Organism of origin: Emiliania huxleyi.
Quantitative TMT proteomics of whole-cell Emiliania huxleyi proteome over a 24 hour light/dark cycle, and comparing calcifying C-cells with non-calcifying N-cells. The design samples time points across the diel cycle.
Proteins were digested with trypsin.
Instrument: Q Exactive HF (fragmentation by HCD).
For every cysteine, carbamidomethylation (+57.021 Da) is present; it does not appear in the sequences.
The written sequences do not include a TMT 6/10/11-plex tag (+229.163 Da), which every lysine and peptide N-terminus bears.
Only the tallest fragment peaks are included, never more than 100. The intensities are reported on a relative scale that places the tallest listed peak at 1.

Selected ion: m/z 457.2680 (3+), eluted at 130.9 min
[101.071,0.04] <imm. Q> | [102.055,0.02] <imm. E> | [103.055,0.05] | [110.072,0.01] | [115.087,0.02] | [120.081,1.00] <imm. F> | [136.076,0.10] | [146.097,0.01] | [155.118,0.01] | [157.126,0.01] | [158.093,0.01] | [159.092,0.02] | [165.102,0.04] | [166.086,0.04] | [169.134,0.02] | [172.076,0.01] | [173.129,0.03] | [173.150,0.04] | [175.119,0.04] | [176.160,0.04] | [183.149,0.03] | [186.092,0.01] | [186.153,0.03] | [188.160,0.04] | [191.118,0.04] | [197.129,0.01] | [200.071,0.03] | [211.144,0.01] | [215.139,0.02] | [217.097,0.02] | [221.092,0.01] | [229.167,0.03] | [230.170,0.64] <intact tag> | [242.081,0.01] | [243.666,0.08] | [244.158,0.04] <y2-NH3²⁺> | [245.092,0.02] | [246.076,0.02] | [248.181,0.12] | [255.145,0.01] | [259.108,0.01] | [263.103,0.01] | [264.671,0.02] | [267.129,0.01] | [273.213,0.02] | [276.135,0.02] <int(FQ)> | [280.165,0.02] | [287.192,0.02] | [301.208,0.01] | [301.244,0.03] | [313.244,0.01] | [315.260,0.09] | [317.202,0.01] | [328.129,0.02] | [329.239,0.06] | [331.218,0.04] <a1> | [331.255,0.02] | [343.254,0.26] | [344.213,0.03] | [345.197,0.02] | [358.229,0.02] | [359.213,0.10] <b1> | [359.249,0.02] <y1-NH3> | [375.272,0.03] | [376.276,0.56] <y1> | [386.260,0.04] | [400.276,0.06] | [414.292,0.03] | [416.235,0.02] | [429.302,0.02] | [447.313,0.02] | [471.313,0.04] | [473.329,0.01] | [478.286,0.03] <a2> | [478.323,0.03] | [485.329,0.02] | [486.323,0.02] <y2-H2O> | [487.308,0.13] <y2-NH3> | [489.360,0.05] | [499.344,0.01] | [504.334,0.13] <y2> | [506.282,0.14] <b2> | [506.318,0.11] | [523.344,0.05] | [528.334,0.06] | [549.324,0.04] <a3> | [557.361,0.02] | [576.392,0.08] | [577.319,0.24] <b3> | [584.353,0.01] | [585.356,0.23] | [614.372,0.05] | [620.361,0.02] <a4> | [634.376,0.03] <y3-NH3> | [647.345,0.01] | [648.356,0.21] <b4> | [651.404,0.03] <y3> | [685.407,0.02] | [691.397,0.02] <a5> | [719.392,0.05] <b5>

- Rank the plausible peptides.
  EFAAAFQK
Conf.: 99%
Probably co-isolated: VAAGGPLSLK/3 at m/z 457.63, with b2 at 400.276 | b3 at 471.313 | y2 at 489.360 | b4 at 528.334 | y3 at 576.392 | b5 at 585.356